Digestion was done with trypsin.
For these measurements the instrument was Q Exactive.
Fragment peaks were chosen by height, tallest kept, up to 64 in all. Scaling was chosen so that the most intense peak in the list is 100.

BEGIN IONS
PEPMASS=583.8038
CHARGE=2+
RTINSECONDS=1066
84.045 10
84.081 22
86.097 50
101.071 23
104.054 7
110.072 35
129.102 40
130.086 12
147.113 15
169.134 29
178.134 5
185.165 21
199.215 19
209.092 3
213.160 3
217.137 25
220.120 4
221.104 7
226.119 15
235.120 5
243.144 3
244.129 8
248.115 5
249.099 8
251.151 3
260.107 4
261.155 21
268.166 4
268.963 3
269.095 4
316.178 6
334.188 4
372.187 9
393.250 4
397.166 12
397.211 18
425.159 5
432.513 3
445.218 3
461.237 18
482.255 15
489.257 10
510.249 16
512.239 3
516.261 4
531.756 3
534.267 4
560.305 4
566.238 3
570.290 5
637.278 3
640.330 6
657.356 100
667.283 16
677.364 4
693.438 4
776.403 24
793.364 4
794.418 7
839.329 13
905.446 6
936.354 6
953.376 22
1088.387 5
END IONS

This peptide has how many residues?
It has 10 residues.

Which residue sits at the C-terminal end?
Residue: lysine (K).

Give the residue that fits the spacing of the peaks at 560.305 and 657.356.
Difference 97.051, in line with proline (P) (residue mass 97.053).

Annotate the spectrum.
- 147.11: y1 +K
- 261.16: y2 +N
- 461.24: y4 +AE
- 560.31: y5 +V
- 657.36: y6 +P
- 794.42: y7 +H
- 510.25: b4
- 129.10: y1-H2O
- 130.09: y1-NH3
- 243.14: y2-H2O
- 244.13: y2-NH3
- 372.19: y3-H2O
- 640.33: y6-NH3
- 776.40: y7-H2O
- 905.45: y8-NH3
- 445.22: b8-NH3++
- 217.14: a2
- 482.26: a4
- 235.12: HP internal
- 260.11: MQ internal
- 268.17: PVA internal
- 334.19: HPV internal
- 397.17: MQH internal
- 397.21: PVAE internal
- 84.05: imm. E-H2O
- 84.08: imm. K-NH3
- 86.10: imm. L/I
- 101.07: imm. Q
- 104.05: imm. M
- 110.07: imm. H

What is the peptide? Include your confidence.
IMQHPVAENK
Confidence: very strong

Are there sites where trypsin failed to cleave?
Missed cleavages: none.

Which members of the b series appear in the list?
b4.